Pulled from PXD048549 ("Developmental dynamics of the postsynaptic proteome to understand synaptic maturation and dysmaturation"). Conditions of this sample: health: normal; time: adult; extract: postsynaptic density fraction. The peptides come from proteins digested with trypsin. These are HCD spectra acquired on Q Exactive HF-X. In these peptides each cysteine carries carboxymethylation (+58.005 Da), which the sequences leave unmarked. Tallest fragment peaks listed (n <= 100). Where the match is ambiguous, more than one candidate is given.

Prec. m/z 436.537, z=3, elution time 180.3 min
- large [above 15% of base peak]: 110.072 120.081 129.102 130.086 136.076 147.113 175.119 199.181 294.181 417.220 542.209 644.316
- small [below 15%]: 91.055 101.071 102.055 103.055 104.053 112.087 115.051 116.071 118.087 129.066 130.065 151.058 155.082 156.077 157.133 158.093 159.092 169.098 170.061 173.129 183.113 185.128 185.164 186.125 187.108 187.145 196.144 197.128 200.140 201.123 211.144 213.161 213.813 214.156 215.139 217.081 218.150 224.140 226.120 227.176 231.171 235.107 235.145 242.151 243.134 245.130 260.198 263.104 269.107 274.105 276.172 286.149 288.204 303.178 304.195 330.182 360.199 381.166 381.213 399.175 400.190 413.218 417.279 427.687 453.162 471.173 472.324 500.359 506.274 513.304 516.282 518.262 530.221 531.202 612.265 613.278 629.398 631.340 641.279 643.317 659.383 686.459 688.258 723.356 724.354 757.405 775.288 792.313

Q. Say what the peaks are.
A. 101.071 [imm. Q]; 104.053 [imm. M]; 110.072 [imm. H]; 112.087 [imm. R-NH3]; 120.081 [imm. F]; 158.093 [y1-NH3]; 175.119 [y1]; 286.149 [y2-NH3]; 303.178 [y2]; 360.199 [y3]; 381.166 [b3-H2O]; 399.175 [b3]; 400.190 [y4-NH3]; 417.220 [y4]; 530.221 [b4]; 531.202 [internal HMFD]; 775.288 [b6-NH3]; 792.313 [b6]

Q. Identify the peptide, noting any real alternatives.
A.
#1 NFHMFDVGGQR, very strong, 99%